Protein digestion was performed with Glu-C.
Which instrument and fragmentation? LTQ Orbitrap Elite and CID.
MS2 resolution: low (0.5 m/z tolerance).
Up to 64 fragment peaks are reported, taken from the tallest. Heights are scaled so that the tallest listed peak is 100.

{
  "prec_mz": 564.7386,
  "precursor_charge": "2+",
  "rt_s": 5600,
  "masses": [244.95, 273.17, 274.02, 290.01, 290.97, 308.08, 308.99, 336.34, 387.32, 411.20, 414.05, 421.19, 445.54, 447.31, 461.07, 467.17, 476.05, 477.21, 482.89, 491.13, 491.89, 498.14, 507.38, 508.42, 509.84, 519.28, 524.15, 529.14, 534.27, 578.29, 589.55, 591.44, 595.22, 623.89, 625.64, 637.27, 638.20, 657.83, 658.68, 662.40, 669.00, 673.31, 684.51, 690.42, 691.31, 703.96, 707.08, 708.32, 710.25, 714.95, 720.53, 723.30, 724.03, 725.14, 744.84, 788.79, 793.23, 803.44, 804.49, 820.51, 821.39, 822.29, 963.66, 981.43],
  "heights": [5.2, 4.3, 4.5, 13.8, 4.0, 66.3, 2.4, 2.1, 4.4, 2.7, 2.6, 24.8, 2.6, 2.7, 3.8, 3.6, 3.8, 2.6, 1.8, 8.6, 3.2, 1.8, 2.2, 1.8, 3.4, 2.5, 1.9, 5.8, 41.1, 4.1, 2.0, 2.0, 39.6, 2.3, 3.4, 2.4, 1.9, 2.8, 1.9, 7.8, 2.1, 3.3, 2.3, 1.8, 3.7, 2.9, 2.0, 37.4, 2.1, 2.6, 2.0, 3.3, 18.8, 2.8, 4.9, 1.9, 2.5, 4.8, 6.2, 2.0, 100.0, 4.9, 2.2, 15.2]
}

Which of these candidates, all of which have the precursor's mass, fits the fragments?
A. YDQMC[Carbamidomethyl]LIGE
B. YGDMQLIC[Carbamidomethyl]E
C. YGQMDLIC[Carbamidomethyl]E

B = YGDMQLIC[Carbamidomethyl]E. Count the b and y ions that match: 2 for A, 11 for B and 7 for C.

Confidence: very strong
Fragment annotation: 290.01 is y(2)-H2O; 308.08 is y(2); 421.19 is y(3); 467.17 is b(4); 534.27 is y(4); 578.29 is b(5)-NH3; 595.22 is b(5); 662.40 is y(5); 691.31 is b(6)-NH3; 708.32 is b(6); 803.44 is b(7)-H2O; 821.39 is b(7); 822.29 is b(7) 13C; 981.43 is b(8)